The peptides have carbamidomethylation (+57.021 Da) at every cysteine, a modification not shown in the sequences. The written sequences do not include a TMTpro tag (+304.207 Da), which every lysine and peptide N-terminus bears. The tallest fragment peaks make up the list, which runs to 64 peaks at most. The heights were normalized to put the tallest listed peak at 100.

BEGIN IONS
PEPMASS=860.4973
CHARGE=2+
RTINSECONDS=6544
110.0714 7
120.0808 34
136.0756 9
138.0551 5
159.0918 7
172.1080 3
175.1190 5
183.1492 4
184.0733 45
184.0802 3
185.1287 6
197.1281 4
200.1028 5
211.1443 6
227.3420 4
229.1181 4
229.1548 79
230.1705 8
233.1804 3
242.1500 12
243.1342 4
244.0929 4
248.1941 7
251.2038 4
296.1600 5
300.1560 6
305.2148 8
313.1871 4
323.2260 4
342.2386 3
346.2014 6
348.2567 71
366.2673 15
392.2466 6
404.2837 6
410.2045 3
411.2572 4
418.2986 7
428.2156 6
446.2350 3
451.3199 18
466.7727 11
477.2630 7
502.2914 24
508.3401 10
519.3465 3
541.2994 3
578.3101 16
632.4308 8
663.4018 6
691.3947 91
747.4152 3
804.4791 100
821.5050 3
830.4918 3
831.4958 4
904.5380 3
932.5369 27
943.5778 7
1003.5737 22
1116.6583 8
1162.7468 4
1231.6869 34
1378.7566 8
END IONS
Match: GDTLLQALDFLPL (confidence 0.99)
Calculated monoisotopic mass: 1718.9779 Da; Intensity explained: 59%; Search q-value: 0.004; Order not fixed by the main ion series: G1-D2, P12-L13
Fragment matches: 120.0808 is imm F, 172.1080 is internal-QA-CO, 185.1287 is internal-AL, 200.1028 is internal-QA, 211.1443 is y2-H2O, 229.1181 is internal-LD, 229.1548 is y2, 242.1500 is internal-LQ, 300.1560 is internal-ALD, 305.2148 is whole tag, 313.1871 is internal-LQA, 342.2386 is y3, 428.2156 is internal-QALD, 477.2630 is b2, 578.3101 is b3, 663.4018 is a4, 691.3947 is b4, 804.4791 is b5, 904.5380 is a6, 932.5369 is b6, 1003.5737 is b7, 1116.6583 is b8, 1231.6869 is b9, 1378.7566 is b10

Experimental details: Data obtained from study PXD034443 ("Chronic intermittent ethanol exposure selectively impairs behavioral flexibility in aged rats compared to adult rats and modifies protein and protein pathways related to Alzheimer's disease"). The sample was prepared from Rattus norvegicus. The sample: material: hippocampus; time: young adult (8 weeks old at start); tmt mix: ethanol gavage and water gavage rats; fraction: 10. The protein sample was treated with trypsin for digestion. The data come from Q Exactive HF.